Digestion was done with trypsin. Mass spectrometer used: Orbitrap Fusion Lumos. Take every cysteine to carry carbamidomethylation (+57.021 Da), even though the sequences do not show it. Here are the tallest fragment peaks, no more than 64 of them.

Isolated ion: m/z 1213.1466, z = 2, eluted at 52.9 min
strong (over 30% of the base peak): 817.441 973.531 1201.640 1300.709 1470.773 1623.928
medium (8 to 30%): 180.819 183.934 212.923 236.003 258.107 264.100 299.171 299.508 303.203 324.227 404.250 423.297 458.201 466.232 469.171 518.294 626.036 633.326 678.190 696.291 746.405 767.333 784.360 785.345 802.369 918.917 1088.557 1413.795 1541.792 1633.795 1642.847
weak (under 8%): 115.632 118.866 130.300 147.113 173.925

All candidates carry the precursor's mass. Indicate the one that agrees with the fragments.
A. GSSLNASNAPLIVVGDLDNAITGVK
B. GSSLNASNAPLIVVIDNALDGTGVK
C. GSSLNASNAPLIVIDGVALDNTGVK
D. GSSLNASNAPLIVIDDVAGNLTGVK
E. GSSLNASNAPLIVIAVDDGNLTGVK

GSSLNASNAPLIVIDGVALDNTGVK, option C.

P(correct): 0.99
Explained peaks:
  147.113 y1
  299.171 internal LNA
  303.203 y3
  324.227 internal PLI
  404.250 y4
  423.297 internal PLIV
  518.294 y5
  633.326 y6
  746.405 y7
  784.360 b9-H2O
  785.345 b9-NH3
  802.369 b9
  817.441 y8
  973.531 y10
  1088.557 y11
  1201.640 y12
  1300.709 y13
  1413.795 y14
  1623.928 y16